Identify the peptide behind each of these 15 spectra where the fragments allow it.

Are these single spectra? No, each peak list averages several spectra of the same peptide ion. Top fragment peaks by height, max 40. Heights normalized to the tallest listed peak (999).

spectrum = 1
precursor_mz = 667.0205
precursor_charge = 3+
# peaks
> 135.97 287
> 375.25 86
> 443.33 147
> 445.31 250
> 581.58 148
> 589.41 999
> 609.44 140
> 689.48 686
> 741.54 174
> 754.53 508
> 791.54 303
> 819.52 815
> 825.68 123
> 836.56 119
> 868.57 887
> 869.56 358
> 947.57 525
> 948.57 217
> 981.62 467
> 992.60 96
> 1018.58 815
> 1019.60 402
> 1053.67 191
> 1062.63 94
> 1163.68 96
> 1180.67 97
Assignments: {"y6": 754.53, "y7 +N": 868.57, "y8 +I": 981.62, "y10 +QA": 1180.67, "b5": 589.41, "b7 +VM": 819.52, "b8 +Q": 947.57, "b9 +A": 1018.58, "y10-NH3": 1163.68, "a7": 791.54, "y7 M+1": 869.56, "b8 M+1": 948.57, "b9 M+1": 1019.60}
Best match: RGLDFVMQAINYPAYLK
Confidence: 90%
Close rivals: n/a
Modified residues: none; Elemental formula: C93H143N23O24S; Monoisotopic mass: 1998.0397 Da; Intensity explained: 72%

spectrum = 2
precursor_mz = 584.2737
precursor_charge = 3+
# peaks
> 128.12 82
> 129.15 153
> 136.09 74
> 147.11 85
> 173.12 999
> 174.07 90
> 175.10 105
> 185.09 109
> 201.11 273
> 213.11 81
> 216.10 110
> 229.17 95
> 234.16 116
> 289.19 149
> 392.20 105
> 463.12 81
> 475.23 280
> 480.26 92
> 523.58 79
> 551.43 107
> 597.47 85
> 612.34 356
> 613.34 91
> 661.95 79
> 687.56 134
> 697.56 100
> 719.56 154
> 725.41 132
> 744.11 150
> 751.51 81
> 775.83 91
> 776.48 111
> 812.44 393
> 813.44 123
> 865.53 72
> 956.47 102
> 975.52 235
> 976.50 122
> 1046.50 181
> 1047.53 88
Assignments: {"y1 +R": 175.10, "y2 +N": 289.19, "y4 +GE": 475.23, "y5 +H": 612.34, "y6 +I": 725.41, "y7 +S": 812.44, "y8 +Y": 975.52, "y9 +A": 1046.50, "y9 2+": 523.58, "y10 2+ +M[Oxidation]": 597.47, "y11 2+ +E": 661.95, "y12 2+ +D": 719.56, "y13 2+ +I": 775.83, "b2 +TV": 201.11, "a2": 173.12, "Y immonium": 136.09, "y5 M+1": 613.34, "y7 M+1": 813.44, "y8 M+1": 976.50, "y9 M+1": 1047.53}
Best match: TVIDEM[Oxidation]AYSIHGENR
Confidence: 99%
Close rivals: n/a
Modified residues: oxidation on M6; Elemental formula: C73H115N21O27S; Monoisotopic mass: 1749.7992 Da; Intensity explained: 67%

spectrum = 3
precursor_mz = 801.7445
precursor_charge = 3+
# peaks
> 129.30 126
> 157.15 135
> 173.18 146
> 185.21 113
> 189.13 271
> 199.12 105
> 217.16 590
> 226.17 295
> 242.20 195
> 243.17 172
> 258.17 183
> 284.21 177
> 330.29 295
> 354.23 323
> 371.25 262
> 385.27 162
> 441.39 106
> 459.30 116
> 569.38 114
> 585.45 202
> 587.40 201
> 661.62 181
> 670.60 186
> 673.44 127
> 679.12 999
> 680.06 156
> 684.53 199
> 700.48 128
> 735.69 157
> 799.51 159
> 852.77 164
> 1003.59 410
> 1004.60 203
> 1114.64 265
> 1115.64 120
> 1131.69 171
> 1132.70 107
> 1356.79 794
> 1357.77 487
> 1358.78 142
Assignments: {"y2 +HK": 284.21, "y3 +T": 385.27, "y5 +SL": 585.45, "y6 +V": 684.53, "y7 +D": 799.51, "y9 +GF": 1003.59, "y10 +Q": 1131.69, "y12 +PQ": 1356.79, "y12 2+": 679.12, "y13 2+ +L": 735.69, "y15 2+ +FS": 852.77, "b2 +SE": 217.16, "b3 +I": 330.29, "b5 +QE": 587.40, "b6 +L": 700.48, "y10-NH3": 1114.64, "b2-H2O": 199.12, "b4-NH3": 441.39, "b5-H2O": 569.38, "a2": 189.13, "y9 M+1": 1004.60, "y10-NH3 M+1": 1115.64, "y10 M+1": 1132.70, "y12 M+1": 1357.77}
Best match: SEIQELFSLPQQGFDVSLTHK
Confidence: 99%
Close rivals: n/a
Modified residues: none; Elemental formula: C108H167N27O35; Monoisotopic mass: 2402.2118 Da; Intensity explained: 70%

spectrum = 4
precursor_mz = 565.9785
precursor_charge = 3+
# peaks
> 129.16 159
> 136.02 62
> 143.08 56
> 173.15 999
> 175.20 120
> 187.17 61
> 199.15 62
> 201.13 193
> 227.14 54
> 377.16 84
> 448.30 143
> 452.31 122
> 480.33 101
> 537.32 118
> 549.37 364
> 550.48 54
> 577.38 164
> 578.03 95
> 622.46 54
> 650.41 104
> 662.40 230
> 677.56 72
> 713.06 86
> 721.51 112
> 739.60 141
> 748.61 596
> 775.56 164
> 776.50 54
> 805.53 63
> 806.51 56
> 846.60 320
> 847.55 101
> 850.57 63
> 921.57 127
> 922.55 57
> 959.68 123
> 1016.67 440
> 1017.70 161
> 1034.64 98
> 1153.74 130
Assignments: {"y1 +R": 175.20, "y3 +MA": 377.16, "y4 +A": 448.30, "y5 +T": 549.37, "y6 +L": 662.40, "y7 +L": 775.56, "y8 +A": 846.60, "y9 +I": 959.68, "y9 2+": 480.33, "y10 +G": 1016.67, "y11 +H": 1153.74, "y11 2+": 577.38, "y13 2+ +AE": 677.56, "y14 2+ +A": 713.06, "y15 2+ +A": 748.61, "b2 +TV": 201.13, "b9": 850.57, "b10 +A": 921.57, "b11 +L": 1034.64, "y15-H2O 2+": 739.60, "a2": 173.15, "b10-H2O 2+ or y13 3+": 452.31, "y5 M+1": 550.48, "y7 M+1": 776.50, "y8 M+1": 847.55, "b10 M+1": 922.55, "y10 M+1": 1017.70}
Best match: TVAAAEHGIALLTAMAR
Confidence: 99%
Close rivals: n/a
Modified residues: none; Elemental formula: C73H126N22O22S; Monoisotopic mass: 1694.9138 Da; Intensity explained: 83%

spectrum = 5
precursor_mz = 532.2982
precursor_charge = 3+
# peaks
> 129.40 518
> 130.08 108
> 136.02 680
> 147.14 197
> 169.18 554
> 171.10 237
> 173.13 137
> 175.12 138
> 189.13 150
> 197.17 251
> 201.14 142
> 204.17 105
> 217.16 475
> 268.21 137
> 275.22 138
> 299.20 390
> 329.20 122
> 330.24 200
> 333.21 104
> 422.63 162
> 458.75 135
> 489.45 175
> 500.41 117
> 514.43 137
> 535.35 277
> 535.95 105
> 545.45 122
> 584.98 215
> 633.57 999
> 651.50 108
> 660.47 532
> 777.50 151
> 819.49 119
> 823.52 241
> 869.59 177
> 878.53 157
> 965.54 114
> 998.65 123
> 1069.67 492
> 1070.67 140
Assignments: {"y1 +K": 147.14, "y2 +K": 275.22, "y4 +TI": 489.45, "y8": 869.59, "y9 +E": 998.65, "y10 +A": 1069.67, "y10 2+": 535.35, "y11 2+ +V": 584.98, "y12 2+ +P": 633.57, "b2 +TD": 217.16, "b3 +I": 330.24, "b6 2+ +PVA": 299.20, "a2": 189.13, "y10 M+1": 1070.67}
Best match: TDIPVAEGSHVTIKK
Confidence: 99%
Close rivals: n/a
Modified residues: none; Elemental formula: C70H119N19O23; Monoisotopic mass: 1593.8726 Da; Intensity explained: 43%

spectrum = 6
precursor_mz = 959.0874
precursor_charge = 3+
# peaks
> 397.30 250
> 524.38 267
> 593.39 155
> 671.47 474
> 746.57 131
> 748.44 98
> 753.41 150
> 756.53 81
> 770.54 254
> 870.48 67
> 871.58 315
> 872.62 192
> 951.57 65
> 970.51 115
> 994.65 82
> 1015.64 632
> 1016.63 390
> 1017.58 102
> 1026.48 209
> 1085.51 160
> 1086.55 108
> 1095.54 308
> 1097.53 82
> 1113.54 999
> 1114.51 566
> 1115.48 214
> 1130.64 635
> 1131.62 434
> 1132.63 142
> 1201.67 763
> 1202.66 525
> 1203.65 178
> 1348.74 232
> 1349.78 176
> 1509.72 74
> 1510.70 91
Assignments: {"y4": 524.38, "y5 +F": 671.47, "y6 +V": 770.54, "y7 +T": 871.58, "y9 +GS": 1015.64, "y10 +D": 1130.64, "y11 +A": 1201.67, "y12 +F": 1348.74, "b5": 593.39, "b6 +C[Carbamidomethyl]": 753.41, "b9 +DTG": 1026.48, "b10 +S": 1113.54, "b8-H2O": 951.57, "b10-H2O": 1095.54, "b14-H2O": 1509.72, "b14-NH3": 1510.70, "a10": 1085.51, "y7 M+1": 872.62, "y9 M+1": 1016.63, "b10 M+1": 1114.51, "y10 M+1": 1131.62, "y11 M+1": 1202.66, "y12 M+1": 1349.78}
Best match: RSYDAC[Carbamidomethyl]DTGSPTDTFADGSTVFTFTR
Confidence: 90%
Close rivals: n/a
Modified residues: carbamidomethylation on C6; Elemental formula: C122H179N33O46S; Monoisotopic mass: 2874.2403 Da; Intensity explained: 83%

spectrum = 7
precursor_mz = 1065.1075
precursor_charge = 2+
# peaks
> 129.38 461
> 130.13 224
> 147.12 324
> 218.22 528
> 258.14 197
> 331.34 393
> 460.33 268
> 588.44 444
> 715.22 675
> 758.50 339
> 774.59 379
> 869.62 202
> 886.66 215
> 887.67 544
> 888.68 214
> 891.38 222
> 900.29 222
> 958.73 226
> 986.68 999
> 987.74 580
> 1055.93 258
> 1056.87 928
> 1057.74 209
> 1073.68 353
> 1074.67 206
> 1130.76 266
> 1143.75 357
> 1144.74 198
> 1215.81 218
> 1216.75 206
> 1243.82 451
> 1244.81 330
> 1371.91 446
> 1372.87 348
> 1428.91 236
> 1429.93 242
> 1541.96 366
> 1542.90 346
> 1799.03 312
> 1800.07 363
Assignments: {"y1 +K": 147.12, "y2 +A": 218.22, "y3 +I": 331.34, "y4 +E": 460.33, "y6 +GA": 588.44, "y8 +GL": 758.50, "y9 +Q": 886.66, "y12 +SGL": 1143.75, "b7": 774.59, "b8 +L": 887.67, "b9 +V": 986.68, "b10 +S": 1073.68, "b11 +G": 1130.76, "b12 +L": 1243.82, "b13 +Q": 1371.91, "b14 +G": 1428.91, "b14 2+": 715.22, "b15 +L": 1541.96, "b18 +GAE": 1799.03, "b18 2+": 900.29, "b8-H2O": 869.62, "a9": 958.73, "a12": 1215.81, "b8 M+1": 888.68, "b9 M+1": 987.74, "b10 M+1": 1074.67, "y12 M+1": 1144.74, "b12 M+1": 1244.81, "b13 M+1": 1372.87, "b14 M+1": 1429.93, "b15 M+1": 1542.90, "b18 M+1": 1800.07}
Best match: RLFGSNVLVSGLQGLGAEIAK
Confidence: 99%
Close rivals: n/a
Modified residues: none; Elemental formula: C95H161N27O28; Monoisotopic mass: 2128.2004 Da; Intensity explained: 81%

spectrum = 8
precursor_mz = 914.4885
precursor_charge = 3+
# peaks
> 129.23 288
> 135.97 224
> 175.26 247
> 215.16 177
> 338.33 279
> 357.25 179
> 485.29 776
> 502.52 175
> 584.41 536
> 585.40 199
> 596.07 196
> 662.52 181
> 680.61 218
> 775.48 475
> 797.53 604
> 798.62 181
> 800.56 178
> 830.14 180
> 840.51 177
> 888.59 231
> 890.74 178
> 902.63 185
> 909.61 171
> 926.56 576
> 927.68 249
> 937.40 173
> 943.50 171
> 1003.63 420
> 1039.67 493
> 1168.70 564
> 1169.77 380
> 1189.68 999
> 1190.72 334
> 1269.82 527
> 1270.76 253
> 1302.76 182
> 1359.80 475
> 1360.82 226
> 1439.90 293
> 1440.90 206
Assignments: {"y1 +R": 175.26, "y2 +Y": 338.33, "y3 +F": 485.29, "y4 +V": 584.41, "y6 +NV": 797.53, "y7 +E": 926.56, "y8 +L": 1039.67, "y9 +E": 1168.70, "y10 +T": 1269.82, "y12 +GL": 1439.90, "b6": 662.52, "b7 +L": 775.48, "b8 +L": 888.59, "b9 +D": 1003.63, "b9 2+": 502.52, "b11 +AD": 1189.68, "b12 +L": 1302.76, "b13 +G": 1359.80, "b13 2+": 680.61, "y7-NH3": 909.61, "a1": 129.23, "y4 M+1": 585.40, "y6 M+1": 798.62, "y9 M+1": 1169.77, "b11 M+1": 1190.72, "y10 M+1": 1270.76, "b13 M+1": 1360.82, "y12 M+1": 1440.90}
Best match: RFGITSLLDADLGLTELENVVFYR
Confidence: 99%
Close rivals: n/a
Modified residues: none; Elemental formula: C125H197N31O38; Monoisotopic mass: 2740.4436 Da; Intensity explained: 82%

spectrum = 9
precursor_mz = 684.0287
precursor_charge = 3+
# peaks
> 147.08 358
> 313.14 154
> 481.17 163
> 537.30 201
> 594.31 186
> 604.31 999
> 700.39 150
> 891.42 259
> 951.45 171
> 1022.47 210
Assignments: {"y1 +K": 147.08, "y4 +LYN": 537.30, "y8": 951.45, "y9 +A": 1022.47, "b5": 481.17, "b6 +I": 594.31, "b9 +LLA": 891.42}
Best match: TAGHNILLAHAEAVDLYNK
Confidence: 90%
Close rivals: n/a
Modified residues: none; Elemental formula: C91H144N26O28; Monoisotopic mass: 2049.0643 Da; Intensity explained: 54%; Protein match: 4-hydroxy-7-methoxy-3-oxo-3,4-dihydro-2H-1,4-benzoxazin-2-yl glucoside beta-D-glucosidase 1, chloroplastic (GLU1, P49235); Residues: 283-301

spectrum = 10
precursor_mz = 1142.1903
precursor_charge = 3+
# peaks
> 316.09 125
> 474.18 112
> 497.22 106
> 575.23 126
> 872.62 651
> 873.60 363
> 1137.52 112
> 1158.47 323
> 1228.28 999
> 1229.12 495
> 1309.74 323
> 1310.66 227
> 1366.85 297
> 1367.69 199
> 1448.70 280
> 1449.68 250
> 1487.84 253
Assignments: {"y8": 872.62, "y12": 1158.47, "y25 2+": 1228.28, "y26 2+ +Y": 1309.74, "y27 2+ +N": 1366.85, "y30 2+ +GAL": 1487.84, "y4-NH3": 497.22, "y8 M+1": 873.60}
Best match: TYSVGALNYPSFSVAYSTAN[Deamidated]GDGGGDSATVTHTR
Confidence: 45%
Close rivals: TYSVGALN[Deamidated]YPSFSVAYSTANGDGGGDSATVTHTR (10%)
Localization is not certain.

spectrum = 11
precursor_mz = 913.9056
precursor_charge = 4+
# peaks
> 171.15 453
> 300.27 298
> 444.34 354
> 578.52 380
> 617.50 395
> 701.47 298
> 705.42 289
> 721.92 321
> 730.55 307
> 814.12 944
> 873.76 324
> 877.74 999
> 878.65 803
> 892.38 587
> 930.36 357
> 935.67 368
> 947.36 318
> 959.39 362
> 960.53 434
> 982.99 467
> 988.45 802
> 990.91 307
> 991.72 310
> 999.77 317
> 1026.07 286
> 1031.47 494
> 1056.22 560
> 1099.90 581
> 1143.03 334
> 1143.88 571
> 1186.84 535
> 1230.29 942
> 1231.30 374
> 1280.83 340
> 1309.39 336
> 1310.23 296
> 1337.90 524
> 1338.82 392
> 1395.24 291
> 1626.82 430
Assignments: {"y5": 617.50, "y6 +L": 730.55, "y7 +F": 877.74, "y9 2+ +YD": 578.52, "y12 2+ +GDD": 721.92, "y14 +PS": 1626.82, "y14 2+": 814.12, "y16 2+ +DK": 935.67, "y17 2+ +Q": 999.77, "y18 2+ +I": 1056.22, "y19 2+ +S": 1099.90, "y20 2+ +S": 1143.03, "y21 2+ +S": 1186.84, "y22 2+ +S": 1230.29, "y23 2+ +T": 1280.83, "y24 2+ +G": 1309.39, "y25 2+ +G": 1337.90, "y26 2+ +N[Deamidated]": 1395.24, "b2-H2O": 171.15, "b3-H2O": 300.27, "b5-H2O": 444.34, "b19 2+ or y25 3+": 892.38}
Best match: STEGSVESSN[Deamidated]GGTSSSSIQDKPSGDDYDFLQEGRK
Confidence: 90%
Close rivals: STEGSVESSNGGTSSSSIQ[Deamidated]DKPSGDDYDFLQEGRK (10%)
Localization is not certain.
Modified residues: deamidation on N10; Elemental formula: C148H230N42O66; Monoisotopic mass: 3651.5932 Da; Intensity explained: 59%

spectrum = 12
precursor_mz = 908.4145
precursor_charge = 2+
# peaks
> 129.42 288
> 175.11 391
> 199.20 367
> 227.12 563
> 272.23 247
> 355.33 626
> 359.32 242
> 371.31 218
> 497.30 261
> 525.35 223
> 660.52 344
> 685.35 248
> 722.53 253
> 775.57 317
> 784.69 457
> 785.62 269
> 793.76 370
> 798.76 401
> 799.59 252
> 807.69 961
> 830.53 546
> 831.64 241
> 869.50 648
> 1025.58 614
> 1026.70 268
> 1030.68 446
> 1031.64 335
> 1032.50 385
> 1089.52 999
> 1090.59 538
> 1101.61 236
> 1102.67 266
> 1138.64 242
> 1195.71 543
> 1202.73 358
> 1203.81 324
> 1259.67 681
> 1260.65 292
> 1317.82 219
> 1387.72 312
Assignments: {"y3 +PSR": 359.32, "y6 +EM[Oxidation]S": 722.53, "y7 +F": 869.50, "y8 +Y": 1032.50, "y9 +G": 1089.52, "y10 +L": 1202.73, "y11 +G": 1259.67, "y12 +Q": 1387.72, "y14 2+ +PE": 807.69, "y12-H2O 2+": 685.35, "a3": 272.23, "y1 or a2": 175.11, "y9 M+1": 1090.59, "y10 M+1": 1203.81, "y11 M+1": 1260.65}
Best match: TTPEQGLGYFEM[Oxidation]SPSR
Confidence: 99%
Close rivals: n/a
Modified residues: oxidation on M12; Elemental formula: C78H118N20O28S; Monoisotopic mass: 1814.8145 Da; Intensity explained: 44%

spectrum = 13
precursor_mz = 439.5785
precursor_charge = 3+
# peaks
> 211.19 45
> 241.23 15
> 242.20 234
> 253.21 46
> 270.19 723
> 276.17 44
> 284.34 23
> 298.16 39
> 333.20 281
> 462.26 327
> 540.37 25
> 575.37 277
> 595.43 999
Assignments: {"y2 +EK": 276.17, "y3 +G": 333.20, "y4 +E": 462.26, "y5 +L": 575.37, "b2 +RI": 270.19, "b5 +PLD": 595.43, "b5 2+": 298.16, "b2-NH3": 253.21, "a2": 242.20}
Best match: RIPLDFLEGEK
Confidence: 99%
Close rivals: n/a
Modified residues: none; Elemental formula: C60H97N15O18; Monoisotopic mass: 1315.7136 Da; Intensity explained: 96%

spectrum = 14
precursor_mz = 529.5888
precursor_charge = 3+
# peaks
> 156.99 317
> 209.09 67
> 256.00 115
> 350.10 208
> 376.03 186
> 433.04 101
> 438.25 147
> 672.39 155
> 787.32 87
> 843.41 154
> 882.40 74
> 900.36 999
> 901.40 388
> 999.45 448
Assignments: {"y4": 376.03, "y7 2+ +HVS": 350.10, "y9 +GS": 843.41, "y10 +G": 900.36, "y11 +V": 999.45, "y14 2+ +ESQ": 672.39, "b2 +VG": 156.99, "y10-H2O": 882.40, "y10 M+1": 901.40}
Best match: VGSESQVGGSHVSGSGR
Confidence: 90%
Close rivals: n/a
Modified residues: none; Elemental formula: C62H103N23O26; Monoisotopic mass: 1585.7445 Da; Intensity explained: 85%

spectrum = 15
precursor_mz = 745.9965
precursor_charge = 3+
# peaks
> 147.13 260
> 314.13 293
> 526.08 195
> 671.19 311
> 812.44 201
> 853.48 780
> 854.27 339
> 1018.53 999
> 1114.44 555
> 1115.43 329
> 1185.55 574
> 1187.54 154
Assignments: {"y1 +K": 147.13, "y10": 1114.44, "y11 +A": 1185.55, "y16 2+": 853.48, "y20 2+": 1018.53, "b11 2+": 526.08, "y3-H2O": 314.13, "y10 M+1": 1115.43}
Best match: SLGGSEGDNAYASESHVQDQGK
Confidence: 60%
Close rivals: n/a

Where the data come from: Derived from Zea mays. How were the ions fragmented? By HCD. The fragment scans are low resolution (about ±0.5 m/z).